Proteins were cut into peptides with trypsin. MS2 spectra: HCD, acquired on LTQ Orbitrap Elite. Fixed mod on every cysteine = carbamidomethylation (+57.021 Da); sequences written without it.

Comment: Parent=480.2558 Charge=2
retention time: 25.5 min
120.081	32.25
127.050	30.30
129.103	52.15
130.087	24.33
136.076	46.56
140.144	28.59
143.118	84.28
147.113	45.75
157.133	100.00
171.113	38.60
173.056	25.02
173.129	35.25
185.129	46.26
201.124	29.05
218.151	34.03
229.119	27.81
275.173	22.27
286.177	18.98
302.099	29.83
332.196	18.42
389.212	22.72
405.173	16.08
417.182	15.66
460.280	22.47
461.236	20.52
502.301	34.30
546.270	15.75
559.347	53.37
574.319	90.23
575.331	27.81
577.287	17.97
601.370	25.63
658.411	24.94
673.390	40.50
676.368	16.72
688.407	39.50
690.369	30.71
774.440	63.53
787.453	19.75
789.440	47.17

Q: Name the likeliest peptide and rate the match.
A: GDEVVELAK [99%]

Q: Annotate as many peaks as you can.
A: 129.10 = y1-H2O; 130.09 = y1-NH3; 147.11 = y1; 173.06 = b2; 201.12 = y2-NH3; 218.15 = y2; 302.10 = b3; 460.28 = y4; 559.35 = y5; 658.41 = y6; 787.45 = y7

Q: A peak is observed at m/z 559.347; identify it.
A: The annotation at m/z 559.347 is y5, which stands for the last 5 residues (VELAK), charge 1+.

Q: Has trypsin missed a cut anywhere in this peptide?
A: No, none.